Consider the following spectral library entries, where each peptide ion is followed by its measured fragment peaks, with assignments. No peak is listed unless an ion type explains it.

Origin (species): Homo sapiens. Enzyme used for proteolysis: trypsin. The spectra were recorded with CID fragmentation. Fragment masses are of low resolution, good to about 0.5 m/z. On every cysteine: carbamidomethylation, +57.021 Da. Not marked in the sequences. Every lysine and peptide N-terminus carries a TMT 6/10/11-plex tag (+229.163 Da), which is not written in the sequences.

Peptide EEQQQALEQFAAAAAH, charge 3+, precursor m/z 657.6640
472.31 ... 100 b6^2
730.97 ... 96 b10^2
766.49 ... 63 b11^2
801.96 ... 59 b12^2
837.48 ... 48 b13^2
511.19 ... 45 y6
528.89 ... 42 b7^2
440.23 ... 35 y5
369.20 ... 31 y4
786.54 ... 31 y8
943.57 ... 29 b6
593.36 ... 28 b8^2
915.27 ... 28 y9
436.83 ... 27 b5^2
298.17 ... 20 y3
872.46 ... 19 b5
908.55 ... 16 b15^2
1056.44 ... 12 b7
1028.47 ... 12 y10
616.28 ... 11 b3
640.46 ... 11 y7-18
744.20 ... 10 b4
916.43 ... 9 y9 M+1
227.15 ... 7 y2
458.27 ... 7 y9^2
372.65 ... 7 b4^2
514.73 ... 6 y10^2
ID confidence: firm, 99%